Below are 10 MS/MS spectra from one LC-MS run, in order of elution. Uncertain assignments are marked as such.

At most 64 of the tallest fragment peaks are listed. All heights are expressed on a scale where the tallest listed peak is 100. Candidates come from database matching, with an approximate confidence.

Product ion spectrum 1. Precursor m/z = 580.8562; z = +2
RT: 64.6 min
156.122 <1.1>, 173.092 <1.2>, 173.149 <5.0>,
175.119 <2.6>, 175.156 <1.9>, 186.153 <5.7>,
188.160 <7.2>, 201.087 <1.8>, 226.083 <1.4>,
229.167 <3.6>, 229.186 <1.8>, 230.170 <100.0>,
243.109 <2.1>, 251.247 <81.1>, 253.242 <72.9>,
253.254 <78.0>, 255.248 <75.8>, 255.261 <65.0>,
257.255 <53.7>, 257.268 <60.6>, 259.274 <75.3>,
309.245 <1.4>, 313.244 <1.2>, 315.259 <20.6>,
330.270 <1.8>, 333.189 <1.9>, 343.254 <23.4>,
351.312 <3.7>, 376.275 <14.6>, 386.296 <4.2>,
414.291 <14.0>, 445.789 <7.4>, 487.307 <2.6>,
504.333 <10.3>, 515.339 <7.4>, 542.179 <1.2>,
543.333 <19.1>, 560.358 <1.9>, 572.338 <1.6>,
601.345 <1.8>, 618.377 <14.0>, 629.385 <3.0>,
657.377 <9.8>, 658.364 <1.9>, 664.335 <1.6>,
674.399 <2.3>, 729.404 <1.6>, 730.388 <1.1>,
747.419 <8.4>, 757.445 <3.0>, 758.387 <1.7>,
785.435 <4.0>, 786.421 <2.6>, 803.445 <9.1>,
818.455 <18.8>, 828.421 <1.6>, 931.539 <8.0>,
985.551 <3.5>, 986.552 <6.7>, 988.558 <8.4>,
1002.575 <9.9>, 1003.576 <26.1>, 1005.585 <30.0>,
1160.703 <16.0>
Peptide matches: no reliable match
Measured neutral mass: 1159.698 Da

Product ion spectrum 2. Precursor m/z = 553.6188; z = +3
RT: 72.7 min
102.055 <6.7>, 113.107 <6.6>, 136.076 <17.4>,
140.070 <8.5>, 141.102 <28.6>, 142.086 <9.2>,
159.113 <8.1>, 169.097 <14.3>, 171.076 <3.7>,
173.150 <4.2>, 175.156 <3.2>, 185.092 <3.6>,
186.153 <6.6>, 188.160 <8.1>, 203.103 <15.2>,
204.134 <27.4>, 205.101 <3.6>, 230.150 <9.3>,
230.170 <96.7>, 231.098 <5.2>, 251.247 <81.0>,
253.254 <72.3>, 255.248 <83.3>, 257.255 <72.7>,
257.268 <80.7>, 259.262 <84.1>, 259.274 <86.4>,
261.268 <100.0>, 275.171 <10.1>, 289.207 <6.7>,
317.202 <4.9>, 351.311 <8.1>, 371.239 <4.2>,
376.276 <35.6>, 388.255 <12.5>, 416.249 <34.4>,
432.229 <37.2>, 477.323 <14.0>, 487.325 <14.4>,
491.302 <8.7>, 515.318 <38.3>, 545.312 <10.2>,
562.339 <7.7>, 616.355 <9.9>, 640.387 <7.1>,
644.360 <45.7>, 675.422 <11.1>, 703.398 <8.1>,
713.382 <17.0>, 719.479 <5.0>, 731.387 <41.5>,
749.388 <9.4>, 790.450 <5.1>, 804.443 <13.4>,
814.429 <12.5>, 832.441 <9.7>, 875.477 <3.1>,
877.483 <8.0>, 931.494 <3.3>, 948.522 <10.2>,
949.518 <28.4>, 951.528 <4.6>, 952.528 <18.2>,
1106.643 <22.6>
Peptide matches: {"TETMRPATMYTK(+229.16)": 0.30, "something unlisted": 0.70}
Measured neutral mass: 1657.835 Da
Peak labels: {"102.055": "imm(E)", "136.076": "imm(Y)", "203.103": "a2", "230.170": "cleaved tag", "231.098": "b2", "376.276": "y1", "477.323": "y2", "640.387": "y3"}

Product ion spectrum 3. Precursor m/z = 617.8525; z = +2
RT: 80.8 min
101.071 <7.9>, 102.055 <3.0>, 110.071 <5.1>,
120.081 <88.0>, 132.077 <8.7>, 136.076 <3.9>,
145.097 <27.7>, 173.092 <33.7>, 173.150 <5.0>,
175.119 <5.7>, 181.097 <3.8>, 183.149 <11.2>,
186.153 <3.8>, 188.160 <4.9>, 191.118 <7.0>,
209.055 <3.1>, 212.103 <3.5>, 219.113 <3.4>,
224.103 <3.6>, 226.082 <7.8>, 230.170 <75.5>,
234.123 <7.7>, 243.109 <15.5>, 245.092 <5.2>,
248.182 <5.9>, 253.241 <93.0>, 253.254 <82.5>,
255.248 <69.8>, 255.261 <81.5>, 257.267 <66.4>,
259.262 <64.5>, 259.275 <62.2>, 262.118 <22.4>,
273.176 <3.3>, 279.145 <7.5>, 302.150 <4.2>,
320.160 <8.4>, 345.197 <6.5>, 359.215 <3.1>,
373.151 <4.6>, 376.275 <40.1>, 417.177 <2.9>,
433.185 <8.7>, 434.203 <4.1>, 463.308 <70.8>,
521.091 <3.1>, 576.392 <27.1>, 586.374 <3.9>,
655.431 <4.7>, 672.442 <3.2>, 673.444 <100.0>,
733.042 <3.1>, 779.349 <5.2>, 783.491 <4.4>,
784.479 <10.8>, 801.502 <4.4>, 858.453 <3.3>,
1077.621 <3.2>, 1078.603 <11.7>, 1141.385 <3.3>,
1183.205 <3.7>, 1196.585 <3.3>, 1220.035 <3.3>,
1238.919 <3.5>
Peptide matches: {"TAFNQPISK(+229.16)": 0.99}
Molecular formula: C53[13C]4H92N13[15N]O16 | Calculated mass: 1233.6920 Da | Matched intensity: 41% | Measured neutral mass: 1233.690 Da
Peak labels: {"101.071": "imm(Q)", "120.081": "imm(F)", "145.097": "a2", "173.092": "b2", "230.170": "cleaved tag", "302.150": "b3-H2O", "320.160": "b3", "376.275": "y1", "417.177": "b4-NH3", "434.203": "b4", "463.308": "y2", "576.392": "y3", "655.431": "y4-H2O", "673.444": "y4", "783.491": "y5-H2O", "784.479": "y5-NH3", "801.502": "y5"}

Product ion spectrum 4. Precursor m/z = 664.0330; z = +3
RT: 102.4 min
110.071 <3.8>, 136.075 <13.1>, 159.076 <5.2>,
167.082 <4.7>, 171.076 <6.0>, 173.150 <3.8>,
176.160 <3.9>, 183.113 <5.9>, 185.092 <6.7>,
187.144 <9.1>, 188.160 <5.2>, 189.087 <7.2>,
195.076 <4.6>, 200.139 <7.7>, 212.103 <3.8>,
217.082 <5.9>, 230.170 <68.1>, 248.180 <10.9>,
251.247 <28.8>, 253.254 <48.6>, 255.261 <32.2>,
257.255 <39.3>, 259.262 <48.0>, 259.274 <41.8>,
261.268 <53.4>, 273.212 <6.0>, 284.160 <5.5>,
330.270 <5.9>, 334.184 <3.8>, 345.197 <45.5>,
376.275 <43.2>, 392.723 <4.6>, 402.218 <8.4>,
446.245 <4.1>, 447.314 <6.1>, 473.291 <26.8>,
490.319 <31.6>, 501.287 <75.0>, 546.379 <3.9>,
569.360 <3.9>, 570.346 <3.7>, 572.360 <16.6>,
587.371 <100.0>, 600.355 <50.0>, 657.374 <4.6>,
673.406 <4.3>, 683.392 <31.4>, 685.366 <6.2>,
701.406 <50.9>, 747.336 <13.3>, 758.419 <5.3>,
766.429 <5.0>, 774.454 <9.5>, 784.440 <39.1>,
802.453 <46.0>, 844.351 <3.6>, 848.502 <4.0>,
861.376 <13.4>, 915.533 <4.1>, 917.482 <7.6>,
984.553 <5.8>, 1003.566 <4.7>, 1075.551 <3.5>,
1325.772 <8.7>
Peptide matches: {"(+229.16)-N(+0.98)GVVTTISANTN(+0.98)PNK(+229.16)": 0.99}
Molecular formula: C79[13C]8H146N20[15N]2O30 | Calculated mass: 1989.0784 Da | Matched intensity: 59% | Measured neutral mass: 1989.077 Da
Peak labels: {"159.076": "internal SA", "189.087": "internal TN(+0.98)-CO", "212.103": "internal PN", "217.082": "internal TN(+0.98)", "230.170": "cleaved tag", "345.197": "b1", "376.275": "y1", "402.218": "b2", "473.291": "a3", "490.319": "y2", "501.287": "b3", "569.360": "y3-H2O", "570.346": "y3-NH3", "572.360": "a4", "587.371": "y3", "600.355": "b4", "673.406": "a5", "683.392": "b5-H2O", "685.366": "y4-NH3", "701.406": "b5", "774.454": "a6", "784.440": "b6-H2O", "802.453": "b6", "915.533": "b7", "917.482": "y6", "984.553": "b8-H2O", "1075.551": "y8"}

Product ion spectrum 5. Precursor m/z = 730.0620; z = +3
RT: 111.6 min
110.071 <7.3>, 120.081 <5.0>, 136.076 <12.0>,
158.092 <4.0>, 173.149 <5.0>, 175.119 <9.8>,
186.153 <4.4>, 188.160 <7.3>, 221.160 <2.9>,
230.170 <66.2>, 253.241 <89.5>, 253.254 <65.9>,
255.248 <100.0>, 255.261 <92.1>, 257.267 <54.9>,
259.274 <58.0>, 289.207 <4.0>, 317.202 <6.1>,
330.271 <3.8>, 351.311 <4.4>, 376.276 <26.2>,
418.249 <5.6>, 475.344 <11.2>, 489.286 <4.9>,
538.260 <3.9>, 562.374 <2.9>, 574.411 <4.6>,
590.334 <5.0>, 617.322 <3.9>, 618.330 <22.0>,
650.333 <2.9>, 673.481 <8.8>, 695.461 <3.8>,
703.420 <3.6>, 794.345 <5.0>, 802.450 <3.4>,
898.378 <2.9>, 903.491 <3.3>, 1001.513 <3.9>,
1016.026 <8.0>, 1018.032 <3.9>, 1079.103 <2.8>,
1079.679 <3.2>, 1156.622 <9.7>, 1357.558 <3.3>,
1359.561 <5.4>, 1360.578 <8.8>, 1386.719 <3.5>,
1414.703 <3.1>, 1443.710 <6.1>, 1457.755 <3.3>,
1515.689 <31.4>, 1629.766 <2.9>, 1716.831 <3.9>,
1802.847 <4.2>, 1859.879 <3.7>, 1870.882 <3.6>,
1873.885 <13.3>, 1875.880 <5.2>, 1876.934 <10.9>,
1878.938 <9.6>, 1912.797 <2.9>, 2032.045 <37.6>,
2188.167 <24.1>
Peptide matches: {"(+229.16)-STAELATETGSTDVVVK(+229.16) with a sodium ion in place of a proton (+21.982 Da) (unlocalised)": 0.90}
Measured neutral mass: 2187.164 Da
Peak labels: {"230.170": "cleaved tag", "289.207": "a1", "317.202": "b1", "376.276": "y1", "418.249": "b2", "475.344": "y2", "489.286": "b3", "574.411": "y3", "590.334": "a4", "618.330": "b4", "673.481": "y4", "802.450": "b6", "903.491": "b7", "1156.622": "y9", "1386.719": "y11", "1457.755": "y12", "1515.689": "b13", "2188.167": "precursor"}

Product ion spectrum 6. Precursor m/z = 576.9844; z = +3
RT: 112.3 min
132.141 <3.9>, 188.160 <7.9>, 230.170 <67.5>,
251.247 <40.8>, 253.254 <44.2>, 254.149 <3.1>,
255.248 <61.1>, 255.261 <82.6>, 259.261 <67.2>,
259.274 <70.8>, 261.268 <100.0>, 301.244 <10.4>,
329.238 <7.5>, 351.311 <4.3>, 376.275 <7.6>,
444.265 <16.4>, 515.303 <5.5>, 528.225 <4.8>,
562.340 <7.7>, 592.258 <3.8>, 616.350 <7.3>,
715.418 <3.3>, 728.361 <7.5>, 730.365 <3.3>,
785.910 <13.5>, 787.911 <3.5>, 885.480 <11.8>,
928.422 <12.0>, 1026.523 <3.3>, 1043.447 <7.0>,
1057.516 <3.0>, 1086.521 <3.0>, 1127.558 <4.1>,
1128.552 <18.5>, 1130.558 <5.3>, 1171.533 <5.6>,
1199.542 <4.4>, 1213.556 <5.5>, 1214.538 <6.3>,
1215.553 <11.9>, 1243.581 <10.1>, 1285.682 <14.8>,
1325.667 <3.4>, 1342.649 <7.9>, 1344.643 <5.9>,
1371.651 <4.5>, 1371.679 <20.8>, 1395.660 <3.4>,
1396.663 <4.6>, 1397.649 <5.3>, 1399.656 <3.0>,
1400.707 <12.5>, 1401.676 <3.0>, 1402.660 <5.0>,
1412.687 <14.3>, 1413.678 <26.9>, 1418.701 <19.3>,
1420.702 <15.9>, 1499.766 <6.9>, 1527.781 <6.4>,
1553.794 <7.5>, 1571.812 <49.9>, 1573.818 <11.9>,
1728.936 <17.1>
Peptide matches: {"(+229.16)-VDATVETSLGEK(+229.16) with a sodium ion in place of a proton (+21.982 Da); the site is not settled": 0.40, "something unlisted": 0.60}
Measured neutral mass: 1727.931 Da
Peak labels: {"230.170": "cleaved tag", "301.244": "a1", "329.238": "b1", "376.275": "y1", "444.265": "b2", "515.303": "b3", "562.340": "y3", "616.350": "b4", "715.418": "b5", "1285.682": "y10", "1400.707": "y11", "1728.936": "precursor"}

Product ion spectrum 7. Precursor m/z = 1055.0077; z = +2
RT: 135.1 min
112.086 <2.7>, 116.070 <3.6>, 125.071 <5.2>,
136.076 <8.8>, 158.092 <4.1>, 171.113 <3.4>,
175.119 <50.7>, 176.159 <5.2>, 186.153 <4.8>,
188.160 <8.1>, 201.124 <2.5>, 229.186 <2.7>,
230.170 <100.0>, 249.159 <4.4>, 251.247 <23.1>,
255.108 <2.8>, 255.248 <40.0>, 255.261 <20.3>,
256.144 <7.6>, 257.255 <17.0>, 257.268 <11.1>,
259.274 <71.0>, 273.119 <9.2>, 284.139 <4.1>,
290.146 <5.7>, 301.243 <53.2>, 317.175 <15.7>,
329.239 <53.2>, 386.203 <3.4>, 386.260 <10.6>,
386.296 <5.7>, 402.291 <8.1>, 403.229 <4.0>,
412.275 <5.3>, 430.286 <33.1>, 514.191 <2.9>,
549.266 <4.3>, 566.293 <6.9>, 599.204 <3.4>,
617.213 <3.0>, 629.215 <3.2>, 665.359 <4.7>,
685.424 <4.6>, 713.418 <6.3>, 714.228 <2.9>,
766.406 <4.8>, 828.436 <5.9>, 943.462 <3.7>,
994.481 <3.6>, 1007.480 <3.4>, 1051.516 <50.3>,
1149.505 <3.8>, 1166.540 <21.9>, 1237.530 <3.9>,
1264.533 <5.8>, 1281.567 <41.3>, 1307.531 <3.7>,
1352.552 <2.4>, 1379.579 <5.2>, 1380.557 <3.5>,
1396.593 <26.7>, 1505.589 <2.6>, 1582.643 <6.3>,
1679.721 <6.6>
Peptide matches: {"(+229.16)-VTPWN(+0.98)DDGGGNTVYLDR": 0.99}
Molecular formula: C89[13C]4H138N23[15N]O32 | Calculated mass: 2108.0014 Da | Matched intensity: 66% | Measured neutral mass: 2108.001 Da
Peak labels: {"112.086": "imm(R-NH3)", "136.076": "imm(Y)", "158.092": "y1-NH3", "175.119": "y1", "201.124": "internal TV", "230.170": "cleaved tag", "256.144": "internal PW-CO", "273.119": "y2-NH3", "284.139": "internal PW", "290.146": "y2", "301.243": "a1", "329.239": "b1", "386.203": "y3-NH3", "402.291": "a2", "403.229": "y3", "412.275": "b2-H2O", "430.286": "b2", "514.191": "internal PWN(+0.98)D", "549.266": "y4-NH3", "566.293": "y4", "629.215": "internal PWN(+0.98)DD", "665.359": "y5", "685.424": "a4", "713.418": "b4", "766.406": "y6", "828.436": "b5", "943.462": "b6", "994.481": "y9", "1051.516": "y10", "1149.505": "y11-NH3", "1166.540": "y11", "1264.533": "y12-NH3", "1281.567": "y12", "1379.579": "y13-NH3", "1396.593": "y13", "1679.721": "y15"}

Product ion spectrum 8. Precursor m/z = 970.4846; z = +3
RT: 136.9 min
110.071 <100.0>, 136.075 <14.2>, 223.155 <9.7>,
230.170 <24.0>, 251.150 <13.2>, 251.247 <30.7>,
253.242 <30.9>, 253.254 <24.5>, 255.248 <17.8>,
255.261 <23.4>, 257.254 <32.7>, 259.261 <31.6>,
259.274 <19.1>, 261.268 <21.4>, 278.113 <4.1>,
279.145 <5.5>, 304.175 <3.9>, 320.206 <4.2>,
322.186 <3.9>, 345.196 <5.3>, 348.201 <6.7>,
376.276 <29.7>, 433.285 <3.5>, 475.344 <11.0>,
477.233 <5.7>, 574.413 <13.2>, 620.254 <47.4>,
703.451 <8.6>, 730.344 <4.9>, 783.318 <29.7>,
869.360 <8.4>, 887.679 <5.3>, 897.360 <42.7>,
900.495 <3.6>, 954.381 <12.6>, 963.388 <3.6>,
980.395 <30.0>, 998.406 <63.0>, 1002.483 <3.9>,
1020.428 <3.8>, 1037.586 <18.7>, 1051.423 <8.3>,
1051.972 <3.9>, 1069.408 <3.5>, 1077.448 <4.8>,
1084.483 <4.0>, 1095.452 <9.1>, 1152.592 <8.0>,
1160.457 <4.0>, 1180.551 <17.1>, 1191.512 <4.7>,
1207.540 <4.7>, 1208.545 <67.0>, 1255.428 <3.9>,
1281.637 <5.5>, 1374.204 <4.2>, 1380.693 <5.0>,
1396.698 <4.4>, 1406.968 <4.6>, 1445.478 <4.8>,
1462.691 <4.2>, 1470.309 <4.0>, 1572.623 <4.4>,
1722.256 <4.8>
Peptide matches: {"(+229.16)-DC(+57.02)DYNTPLHLAVEN(+0.98)GNYEVVK(+229.16)": 0.90}
Molecular formula: C122[13C]8H199N29[15N]2O42S | Calculated mass: 2908.4319 Da | Matched intensity: 62% | Measured neutral mass: 2908.432 Da
Peak labels: {"110.071": "imm(H)", "136.075": "imm(Y)", "223.155": "internal LH-CO", "230.170": "cleaved tag", "251.150": "internal LH", "278.113": "internal YN", "322.186": "internal HLA", "345.196": "b1", "348.201": "internal PLH", "376.276": "y1", "475.344": "y2", "477.233": "a2", "574.413": "y3", "620.254": "b3", "703.451": "y4", "783.318": "b4", "869.360": "a5", "897.360": "b5", "980.395": "b6-H2O", "998.406": "b6", "1037.586": "y7", "1077.448": "b7-H2O", "1095.452": "b7", "1180.551": "a8", "1191.512": "b8-NH3", "1208.545": "b8", "1281.637": "y9"}

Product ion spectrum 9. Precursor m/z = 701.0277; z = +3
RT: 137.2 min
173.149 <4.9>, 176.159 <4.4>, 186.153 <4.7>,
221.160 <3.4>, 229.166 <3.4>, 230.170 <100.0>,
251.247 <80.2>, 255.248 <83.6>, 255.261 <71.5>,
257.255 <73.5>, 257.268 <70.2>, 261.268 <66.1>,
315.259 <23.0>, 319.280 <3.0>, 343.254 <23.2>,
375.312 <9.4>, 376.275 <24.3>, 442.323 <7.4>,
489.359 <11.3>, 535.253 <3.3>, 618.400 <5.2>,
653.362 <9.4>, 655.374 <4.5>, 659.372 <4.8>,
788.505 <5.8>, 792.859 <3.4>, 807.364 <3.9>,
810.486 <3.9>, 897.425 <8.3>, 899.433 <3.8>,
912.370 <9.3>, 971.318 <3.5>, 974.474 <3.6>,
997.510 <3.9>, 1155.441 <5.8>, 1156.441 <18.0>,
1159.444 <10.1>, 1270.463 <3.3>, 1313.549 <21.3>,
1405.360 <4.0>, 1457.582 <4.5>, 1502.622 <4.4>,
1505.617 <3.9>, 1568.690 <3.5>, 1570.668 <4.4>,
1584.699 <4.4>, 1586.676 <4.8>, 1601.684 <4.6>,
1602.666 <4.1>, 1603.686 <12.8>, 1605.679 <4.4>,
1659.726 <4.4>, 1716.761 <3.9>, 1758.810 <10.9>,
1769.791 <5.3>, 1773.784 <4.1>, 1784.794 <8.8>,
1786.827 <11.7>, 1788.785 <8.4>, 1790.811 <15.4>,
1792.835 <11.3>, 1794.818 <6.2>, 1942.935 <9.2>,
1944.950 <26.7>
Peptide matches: {"(+229.16)-IVGC(+57.02)LC(+57.02)DEDAVEIK(+229.16) + a sodium ion in place of a proton (+21.982 Da) (site open)": 0.90}
Measured neutral mass: 2100.061 Da
Peak labels: {"230.170": "cleaved tag", "315.259": "a1", "343.254": "b1", "376.275": "y1", "442.323": "b2", "489.359": "y2", "618.400": "y3", "659.372": "b4", "788.505": "y5", "792.859": "y11-H2O++", "1313.549": "b9", "1584.699": "y11-H2O", "1659.726": "y12", "1758.810": "y13"}

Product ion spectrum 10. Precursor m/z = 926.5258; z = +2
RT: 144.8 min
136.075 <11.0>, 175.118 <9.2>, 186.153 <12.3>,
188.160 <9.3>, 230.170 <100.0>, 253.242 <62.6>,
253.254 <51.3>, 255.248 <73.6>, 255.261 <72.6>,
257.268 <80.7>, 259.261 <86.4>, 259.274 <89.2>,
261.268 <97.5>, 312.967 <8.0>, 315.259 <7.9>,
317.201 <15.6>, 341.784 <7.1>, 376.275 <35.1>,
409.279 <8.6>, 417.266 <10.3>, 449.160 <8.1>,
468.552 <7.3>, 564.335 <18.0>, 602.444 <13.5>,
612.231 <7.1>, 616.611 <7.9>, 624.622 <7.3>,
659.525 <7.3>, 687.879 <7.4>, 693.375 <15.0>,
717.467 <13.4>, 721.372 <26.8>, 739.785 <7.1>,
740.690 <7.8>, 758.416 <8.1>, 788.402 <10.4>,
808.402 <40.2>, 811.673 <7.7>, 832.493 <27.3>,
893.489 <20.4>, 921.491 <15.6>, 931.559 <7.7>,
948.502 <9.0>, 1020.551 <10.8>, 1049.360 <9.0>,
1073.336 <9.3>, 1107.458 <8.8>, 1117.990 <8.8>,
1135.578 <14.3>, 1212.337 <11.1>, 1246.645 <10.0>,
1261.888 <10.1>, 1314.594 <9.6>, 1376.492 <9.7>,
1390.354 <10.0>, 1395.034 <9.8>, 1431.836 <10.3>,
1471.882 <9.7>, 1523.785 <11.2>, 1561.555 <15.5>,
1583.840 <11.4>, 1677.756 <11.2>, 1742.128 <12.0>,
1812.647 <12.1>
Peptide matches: {"(+229.16)-SQFESIVN(+0.98)DLIK(+229.16)": 0.99}
Molecular formula: C78[13C]8H140N16[15N]2O26 | Calculated mass: 1851.0395 Da | Matched intensity: 28% | Measured neutral mass: 1851.037 Da
Peak labels: {"230.170": "cleaved tag", "317.201": "b1", "376.275": "y1", "417.266": "a2", "564.335": "a3", "602.444": "y3", "693.375": "a4", "717.467": "y4", "721.372": "b4", "808.402": "b5", "832.493": "y5", "893.489": "a6", "921.491": "b6", "931.559": "y6", "1020.551": "b7", "1135.578": "b8"}

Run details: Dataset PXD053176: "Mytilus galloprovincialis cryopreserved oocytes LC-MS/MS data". The sample analysed here came from Mytilus galloprovincialis. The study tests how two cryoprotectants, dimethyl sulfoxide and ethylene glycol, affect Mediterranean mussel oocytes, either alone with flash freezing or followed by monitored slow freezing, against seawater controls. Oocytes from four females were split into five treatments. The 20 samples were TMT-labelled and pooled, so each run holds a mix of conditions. Experimental condition: material: oocytes; multiplexed conditions: seawater control, DMSO 1.5 M, ethylene glycol 1.5 M, each cryoprotectant with flash freezing or monitored slow freezing; fraction: 3. The protease here was trypsin. Spectrometer: LTQ Orbitrap Elite.